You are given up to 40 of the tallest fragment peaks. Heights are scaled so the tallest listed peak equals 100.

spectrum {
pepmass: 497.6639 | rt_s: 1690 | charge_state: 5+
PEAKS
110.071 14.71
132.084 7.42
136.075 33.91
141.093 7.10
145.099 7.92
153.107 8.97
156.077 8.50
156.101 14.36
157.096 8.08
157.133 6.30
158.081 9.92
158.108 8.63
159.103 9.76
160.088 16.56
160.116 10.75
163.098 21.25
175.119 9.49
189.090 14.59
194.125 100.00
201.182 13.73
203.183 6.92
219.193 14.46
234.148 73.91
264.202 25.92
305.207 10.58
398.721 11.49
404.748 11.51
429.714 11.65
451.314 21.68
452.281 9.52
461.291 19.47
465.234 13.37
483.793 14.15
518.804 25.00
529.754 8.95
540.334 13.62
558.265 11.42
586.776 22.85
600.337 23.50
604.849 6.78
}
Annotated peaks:
- 136.075: imm. Y
- 518.804: y6^2
- 600.337: y7^2
- 586.776: b9^2
- 461.291: y5^2
- 110.071: imm. H
- 465.234: b6^2
- 429.714: b5^2
- 404.748: y4^2
- 558.265: b8^2
- 452.281: y5-18^2
- 175.119: y1
- 529.754: b7^2
Suggested sequence: [+304.2054]-GEHTEAEGGIYDISNK[+304.2054]R (confidence 99%)
Precursor error: -1.4 ppm | Backbone bonds with an ion: 10 of 16 | Order not shown by the fragments: G1-E5, S14-K16

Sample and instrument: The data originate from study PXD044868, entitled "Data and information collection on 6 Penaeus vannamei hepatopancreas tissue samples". Biological source: Penaeus vannamei. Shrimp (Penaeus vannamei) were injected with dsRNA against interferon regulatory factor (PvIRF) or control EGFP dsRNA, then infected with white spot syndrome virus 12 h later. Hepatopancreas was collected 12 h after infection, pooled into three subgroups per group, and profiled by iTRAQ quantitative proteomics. Conditions of this sample: material: hepatopancreas; treatment: white spot syndrome virus infection; time: 12 h post infection. Proteins were digested with trypsin. The instrument was Q Exactive HF.